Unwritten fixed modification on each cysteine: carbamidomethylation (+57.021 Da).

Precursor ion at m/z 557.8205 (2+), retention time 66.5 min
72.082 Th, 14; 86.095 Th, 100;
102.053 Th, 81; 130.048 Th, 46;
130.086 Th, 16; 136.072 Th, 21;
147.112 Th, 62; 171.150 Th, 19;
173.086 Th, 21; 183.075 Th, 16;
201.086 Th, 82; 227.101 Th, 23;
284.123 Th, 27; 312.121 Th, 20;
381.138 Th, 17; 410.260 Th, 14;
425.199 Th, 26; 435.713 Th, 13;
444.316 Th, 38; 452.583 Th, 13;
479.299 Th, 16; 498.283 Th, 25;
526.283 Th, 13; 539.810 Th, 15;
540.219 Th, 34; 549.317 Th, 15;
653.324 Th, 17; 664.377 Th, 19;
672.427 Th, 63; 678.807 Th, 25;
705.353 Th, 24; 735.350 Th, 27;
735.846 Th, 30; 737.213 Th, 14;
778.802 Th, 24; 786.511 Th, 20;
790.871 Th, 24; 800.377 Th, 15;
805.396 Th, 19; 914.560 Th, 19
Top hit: EAELDIALIK
How sure: highly likely
Modifications: none; Calculated mass: 1113.6281 Da; Error: -1.5 ppm; Intensity explained: 47%; Cleavages seen: 4 of 9; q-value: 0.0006; Neutral mass: 1113.626 Da; Residues the ladder does not order: E1-A2, E3-L4, D5-I6, A7-I9
Ion assignments:
72.082 Th, 14 [unassigned]; 86.095 Th, 100 [imm(L/I)];
102.053 Th, 81 [a1]; 130.048 Th, 46 [unassigned];
130.086 Th, 16 [y1-17]; 136.072 Th, 21 [unassigned];
147.112 Th, 62 [y1]; 171.150 Th, 19 [unassigned];
173.086 Th, 21 [unassigned]; 183.075 Th, 16 [b2-18];
201.086 Th, 82 [b2]; 227.101 Th, 23 [unassigned];
284.123 Th, 27 [unassigned]; 312.121 Th, 20 [b3-18];
381.138 Th, 17 [unassigned]; 410.260 Th, 14 [unassigned];
425.199 Th, 26 [b4-18]; 435.713 Th, 13 [unassigned];
444.316 Th, 38 [y4]; 452.583 Th, 13 [unassigned];
479.299 Th, 16 [unassigned]; 498.283 Th, 25 [unassigned];
526.283 Th, 13 [unassigned]; 539.810 Th, 15 [unassigned];
540.219 Th, 34 [unassigned]; 549.317 Th, 15 [unassigned];
653.324 Th, 17 [unassigned]; 664.377 Th, 19 [unassigned];
672.427 Th, 63 [y6]; 678.807 Th, 25 [unassigned];
705.353 Th, 24 [unassigned]; 735.350 Th, 27 [unassigned];
735.846 Th, 30 [unassigned]; 737.213 Th, 14 [unassigned];
778.802 Th, 24 [unassigned]; 786.511 Th, 20 [unassigned];
790.871 Th, 24 [unassigned]; 800.377 Th, 15 [unassigned];
805.396 Th, 19 [unassigned]; 914.560 Th, 19 [y8]

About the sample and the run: The sample derives from Morus alba. Sample details: material: suspension culture cells; extract: total protein, phenol extraction, tryptic digest; time: 48 h. Peptides were produced with trypsin as the protease. MS instrument: 6550 iFunnel Q-TOF LC/MS | fragmentation: CID.